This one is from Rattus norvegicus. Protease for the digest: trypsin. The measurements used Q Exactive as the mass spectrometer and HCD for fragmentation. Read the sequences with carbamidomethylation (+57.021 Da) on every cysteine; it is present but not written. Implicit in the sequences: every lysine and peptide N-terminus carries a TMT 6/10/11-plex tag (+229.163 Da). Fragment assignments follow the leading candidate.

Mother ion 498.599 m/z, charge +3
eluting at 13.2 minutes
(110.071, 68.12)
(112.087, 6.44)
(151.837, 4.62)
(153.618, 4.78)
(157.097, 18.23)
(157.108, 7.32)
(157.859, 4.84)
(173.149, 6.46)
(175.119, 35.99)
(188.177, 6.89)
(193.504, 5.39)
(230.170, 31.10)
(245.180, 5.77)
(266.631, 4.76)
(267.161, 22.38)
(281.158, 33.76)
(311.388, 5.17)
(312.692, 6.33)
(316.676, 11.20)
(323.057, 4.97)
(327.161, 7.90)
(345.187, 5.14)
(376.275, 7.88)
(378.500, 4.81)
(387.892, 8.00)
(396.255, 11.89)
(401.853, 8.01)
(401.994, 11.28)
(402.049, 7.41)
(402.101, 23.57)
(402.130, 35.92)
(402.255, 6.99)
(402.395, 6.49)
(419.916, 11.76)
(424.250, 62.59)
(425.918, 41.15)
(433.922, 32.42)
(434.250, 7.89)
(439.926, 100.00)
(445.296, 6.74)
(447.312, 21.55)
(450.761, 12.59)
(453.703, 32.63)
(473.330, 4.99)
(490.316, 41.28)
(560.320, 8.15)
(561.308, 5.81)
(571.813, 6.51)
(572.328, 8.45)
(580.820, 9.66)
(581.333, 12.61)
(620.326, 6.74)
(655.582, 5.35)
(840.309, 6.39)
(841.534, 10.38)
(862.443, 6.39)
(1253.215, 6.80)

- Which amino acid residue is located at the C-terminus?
  Lysine [K].

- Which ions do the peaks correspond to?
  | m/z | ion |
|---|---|
| 110.071 | imm H |
| 424.250 | b2 |
| 281.158 | b3(2+) |
| 230.170 | whole tag |
| 447.312 | y2 |
| 396.255 | a2 |
| 316.676 | b4(2+) |
| 376.275 | y1 |
| 862.443 | y6 |
| 561.308 | b3 |
| 345.187 | b5(2+) |

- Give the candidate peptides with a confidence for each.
  GHHAGNEDAK - 0.95